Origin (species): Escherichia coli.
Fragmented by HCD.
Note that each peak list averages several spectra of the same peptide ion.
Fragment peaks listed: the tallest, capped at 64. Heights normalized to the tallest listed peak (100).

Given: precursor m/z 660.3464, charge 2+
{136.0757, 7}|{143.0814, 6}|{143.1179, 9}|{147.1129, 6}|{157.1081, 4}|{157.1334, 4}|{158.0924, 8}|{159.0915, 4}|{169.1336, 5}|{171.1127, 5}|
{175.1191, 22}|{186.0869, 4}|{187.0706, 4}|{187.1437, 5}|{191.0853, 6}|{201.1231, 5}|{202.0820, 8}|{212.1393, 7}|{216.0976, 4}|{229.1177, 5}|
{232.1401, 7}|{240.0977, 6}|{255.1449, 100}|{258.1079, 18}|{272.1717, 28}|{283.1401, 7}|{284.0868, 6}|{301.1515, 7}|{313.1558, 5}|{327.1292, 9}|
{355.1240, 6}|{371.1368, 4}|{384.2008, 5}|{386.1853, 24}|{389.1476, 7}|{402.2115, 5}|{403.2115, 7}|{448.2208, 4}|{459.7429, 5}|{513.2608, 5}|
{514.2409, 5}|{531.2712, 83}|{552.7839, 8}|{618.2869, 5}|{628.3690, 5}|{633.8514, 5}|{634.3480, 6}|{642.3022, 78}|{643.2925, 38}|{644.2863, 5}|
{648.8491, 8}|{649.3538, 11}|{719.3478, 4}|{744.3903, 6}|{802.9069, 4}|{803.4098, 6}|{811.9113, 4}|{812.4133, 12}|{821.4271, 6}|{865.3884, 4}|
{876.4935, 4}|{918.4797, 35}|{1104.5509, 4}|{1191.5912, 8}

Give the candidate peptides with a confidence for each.
KSWPGVQSFAGR - 99%

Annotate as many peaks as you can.
y1+ 175.1191
y2+ 232.1401
y8+ 821.4271
y9+ 918.4797
y9++ 459.7429
y10+ 1104.5509
y10++ 552.7839
y11+ 1191.5912
b3+ 402.2115
y1-H2O+ 157.1081
y1-NH3+ 158.0924
y8-H2O+ 803.4098
b3-H2O+ 384.2008
immonium W 159.0915

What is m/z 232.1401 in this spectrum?
The peak at m/z 232.1401 is the ion y2+, which here means the last 2 residues (GR), charge 1+.

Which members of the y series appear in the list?
y1, y2, y8, y9, y10 and y11.

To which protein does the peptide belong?
Glyoxylate/hydroxypyruvate reductase A (ghrA, P75913), residues 170 to 181.